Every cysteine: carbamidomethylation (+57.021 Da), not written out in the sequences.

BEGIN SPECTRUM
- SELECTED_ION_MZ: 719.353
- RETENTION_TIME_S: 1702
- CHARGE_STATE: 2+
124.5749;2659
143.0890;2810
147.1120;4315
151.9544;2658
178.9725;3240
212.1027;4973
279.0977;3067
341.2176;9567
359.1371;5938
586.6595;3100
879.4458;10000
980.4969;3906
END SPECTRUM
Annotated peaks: y(1) 147.1120; y(8) 879.4458; y(9) 980.4969; b(2) 212.1027; b(3) 359.1371
Peptide call: PNM[+15.9949]VTPGHACPIK, probability 90%
Elemental formula: C61H100N18O18S2 | Calculated mass: 1436.6904 Da | Matched intensity: 52% | Cleavages seen: 5 of 12 | Protein match: Fructose-bisphosphate aldolase C (Aldoc, P05063) | Organism: Mus musculus | Neutral mass: 1436.691 Da

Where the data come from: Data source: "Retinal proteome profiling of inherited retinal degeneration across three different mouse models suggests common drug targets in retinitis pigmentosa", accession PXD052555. Species of origin: Mus musculus. Conditions of this sample: material: retina; genotype: Pde6b rd10 homozygous; health: retinitis pigmentosa model; time: postnatal day 38; setting: dark rearing to postnatal day 28, then cyclic light rearing for 9 days; sex: female. The proteins were cleaved with trypsin. Which instrument and fragmentation? Q Exactive and HCD.